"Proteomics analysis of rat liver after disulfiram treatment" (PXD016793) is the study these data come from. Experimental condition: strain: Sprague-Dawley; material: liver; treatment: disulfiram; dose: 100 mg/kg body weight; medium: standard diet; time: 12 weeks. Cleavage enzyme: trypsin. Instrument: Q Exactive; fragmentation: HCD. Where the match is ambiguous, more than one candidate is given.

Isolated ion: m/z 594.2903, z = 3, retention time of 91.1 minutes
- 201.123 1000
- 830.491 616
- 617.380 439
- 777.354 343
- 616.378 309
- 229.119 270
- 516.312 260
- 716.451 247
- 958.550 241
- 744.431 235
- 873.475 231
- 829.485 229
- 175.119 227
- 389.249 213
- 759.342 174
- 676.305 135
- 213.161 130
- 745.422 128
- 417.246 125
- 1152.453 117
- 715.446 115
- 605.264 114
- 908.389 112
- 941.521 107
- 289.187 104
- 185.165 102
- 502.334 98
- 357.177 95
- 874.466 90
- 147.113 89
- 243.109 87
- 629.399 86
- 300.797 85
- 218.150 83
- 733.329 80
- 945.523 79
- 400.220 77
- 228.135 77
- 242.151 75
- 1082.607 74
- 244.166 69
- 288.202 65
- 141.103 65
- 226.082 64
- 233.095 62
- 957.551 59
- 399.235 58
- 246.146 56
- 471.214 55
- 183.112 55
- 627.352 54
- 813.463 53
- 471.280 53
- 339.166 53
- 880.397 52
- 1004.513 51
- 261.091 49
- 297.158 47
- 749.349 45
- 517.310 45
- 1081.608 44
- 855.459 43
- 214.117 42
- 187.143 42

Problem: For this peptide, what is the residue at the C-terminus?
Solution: Lysine, K.

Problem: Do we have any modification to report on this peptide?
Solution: No, none.

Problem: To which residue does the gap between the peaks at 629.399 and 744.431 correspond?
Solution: gap=115.032; residue=aspartate (D); residue mass=115.027

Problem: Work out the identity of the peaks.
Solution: 147.11 [y1]; 201.12 [y2-NH3]; 218.15 [y2]; 289.19 [y3]; 399.24 [y4-H2O]; 400.22 [y4-NH3]; 417.25 [y4]; 516.31 [y5]; 605.26 [b5]; 629.40 [y6]; 676.31 [b6]; 744.43 [y7]; 759.34 [b7-H2O]; 777.35 [b7]; 855.46 [y8-H2O]; 873.48 [y8]; 880.40 [a8]; 908.39 [b8]; 1004.51 [y9]; 1152.45 [b10]

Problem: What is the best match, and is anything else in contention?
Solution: FGREDATMEDIVQAAK [99%]
Probably co-isolated: DLQNVNITLR/2 at m/z 593.34, with 175.12 [y1]; 229.12 [b2]; 288.20 [y2]; 357.18 [b3]; 389.25 [y3]; 502.33 [y4]; 616.38 [y5]; 715.45 [y6]; 829.49 [y7]; 957.55 [y8]